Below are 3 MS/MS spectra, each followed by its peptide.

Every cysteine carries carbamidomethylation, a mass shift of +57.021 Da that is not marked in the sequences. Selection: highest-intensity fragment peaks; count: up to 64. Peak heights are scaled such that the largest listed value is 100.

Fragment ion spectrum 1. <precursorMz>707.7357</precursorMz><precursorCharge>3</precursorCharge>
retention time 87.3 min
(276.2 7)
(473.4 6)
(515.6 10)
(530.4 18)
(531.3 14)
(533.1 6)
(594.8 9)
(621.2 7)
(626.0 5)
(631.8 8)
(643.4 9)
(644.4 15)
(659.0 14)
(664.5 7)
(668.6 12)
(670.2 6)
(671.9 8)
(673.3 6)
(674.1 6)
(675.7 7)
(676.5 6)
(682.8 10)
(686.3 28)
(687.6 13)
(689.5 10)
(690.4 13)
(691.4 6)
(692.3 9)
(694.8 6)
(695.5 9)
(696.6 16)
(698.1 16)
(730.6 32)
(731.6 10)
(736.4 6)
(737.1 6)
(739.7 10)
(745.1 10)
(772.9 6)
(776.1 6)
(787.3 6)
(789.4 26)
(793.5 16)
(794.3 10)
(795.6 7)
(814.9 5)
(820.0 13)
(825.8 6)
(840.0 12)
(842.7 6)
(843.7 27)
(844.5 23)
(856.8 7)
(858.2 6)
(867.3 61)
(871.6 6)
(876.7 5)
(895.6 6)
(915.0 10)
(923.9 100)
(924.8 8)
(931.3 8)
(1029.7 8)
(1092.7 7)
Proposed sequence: FKIFNTNNLWISLGAVKR
Match probability: 0.99
Annotated peaks:
923.9  y16 2+
867.3  y15 2+
730.6  y7
686.3  y12 2+
843.7  y8
530.4  y5
793.5  y14 2+
696.6  b11 2+
659.0  y17 3+
687.6  b11-H2O 2+
731.6  y7 13C
515.6  y9 2+
643.4  y6
1029.7  y9
1092.7  b9
276.2  b2
473.4  y4
736.4  y13 2+

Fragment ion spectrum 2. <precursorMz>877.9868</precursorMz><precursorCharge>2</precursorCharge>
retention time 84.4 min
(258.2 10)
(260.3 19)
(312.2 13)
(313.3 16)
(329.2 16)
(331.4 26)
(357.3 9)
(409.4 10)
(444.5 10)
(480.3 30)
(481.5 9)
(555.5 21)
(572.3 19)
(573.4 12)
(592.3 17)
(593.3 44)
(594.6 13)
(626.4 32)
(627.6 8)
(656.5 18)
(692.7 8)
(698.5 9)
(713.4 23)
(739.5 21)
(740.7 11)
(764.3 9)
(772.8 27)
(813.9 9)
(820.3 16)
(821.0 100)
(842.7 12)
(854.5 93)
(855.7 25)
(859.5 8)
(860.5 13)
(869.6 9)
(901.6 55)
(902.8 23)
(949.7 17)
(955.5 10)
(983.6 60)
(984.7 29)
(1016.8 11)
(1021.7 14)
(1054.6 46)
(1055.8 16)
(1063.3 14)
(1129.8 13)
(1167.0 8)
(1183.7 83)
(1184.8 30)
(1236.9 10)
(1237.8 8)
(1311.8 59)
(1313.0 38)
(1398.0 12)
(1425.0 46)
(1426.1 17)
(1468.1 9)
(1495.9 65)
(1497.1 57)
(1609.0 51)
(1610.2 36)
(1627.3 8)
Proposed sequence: DLQLRLDEAEQLALK
Match probability: 0.99
Annotated peaks:
854.5  b7
1183.7  b10
1495.9  b13
983.6  b8
1311.8  b11
1497.1  b13 13C
901.6  y8
1609.0  b14
1425.0  b12
1054.6  b9
1313.0  b11 13C
1610.2  b14 13C
626.4  b5
1184.8  b10 13C
984.7  b8 13C
331.4  y3
855.7  b7 13C
902.8  y8 13C
739.5  b6
555.5  y5-NH3
260.3  y2
656.5  b11 2+
1426.1  b12 13C
313.3  y3-H2O
329.2  a3
1055.8  b9 13C
1129.8  y10
740.7  b6 13C
444.5  y4
357.3  b3
764.3  y13 2+
627.6  b5 13C

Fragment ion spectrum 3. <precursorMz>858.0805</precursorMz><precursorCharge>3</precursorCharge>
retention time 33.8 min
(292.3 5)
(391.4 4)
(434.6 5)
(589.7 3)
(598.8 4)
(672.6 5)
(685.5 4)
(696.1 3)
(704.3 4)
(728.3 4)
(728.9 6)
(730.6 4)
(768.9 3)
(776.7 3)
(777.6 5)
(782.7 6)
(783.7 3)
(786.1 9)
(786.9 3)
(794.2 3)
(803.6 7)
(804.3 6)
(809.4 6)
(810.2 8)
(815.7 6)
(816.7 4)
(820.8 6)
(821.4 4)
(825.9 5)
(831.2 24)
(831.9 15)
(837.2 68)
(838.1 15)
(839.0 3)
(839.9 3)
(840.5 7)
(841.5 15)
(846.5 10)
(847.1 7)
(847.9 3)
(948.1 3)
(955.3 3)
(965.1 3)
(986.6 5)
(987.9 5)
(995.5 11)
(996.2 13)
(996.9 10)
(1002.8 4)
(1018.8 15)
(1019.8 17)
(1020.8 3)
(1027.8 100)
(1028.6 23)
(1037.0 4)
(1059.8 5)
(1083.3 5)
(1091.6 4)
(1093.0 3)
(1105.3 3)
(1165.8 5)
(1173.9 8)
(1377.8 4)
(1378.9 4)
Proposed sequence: LNYKPQEEYPDLSKHNNHM(ox)AK
Match probability: 0.90
Annotated peaks:
1027.8  y17 2+
1018.8  y17-H2O 2+ or y17-NH3 2+
841.5  y14-H2O 2+
995.5  y8
786.1  y13 2+
1377.8  b11
1091.6  y18 2+
391.4  b3
704.3  y12 2+
1378.9  b11 13C

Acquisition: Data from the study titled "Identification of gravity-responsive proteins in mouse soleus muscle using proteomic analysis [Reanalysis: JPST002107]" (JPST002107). The sample is from Mus musculus. Soleus muscle proteins, apparently split into soluble and insoluble fractions, tryptic digestion, LC-MS/MS data-dependent acquisition on LTQ Orbitrap Elite; Mascot search against UniProt, 1% FDR; label-free quantification in Progenesis. Digestion was done with trypsin. MS2 spectra: CID, acquired on LTQ Orbitrap Elite. Expect fragment mass errors of up to 0.5 m/z.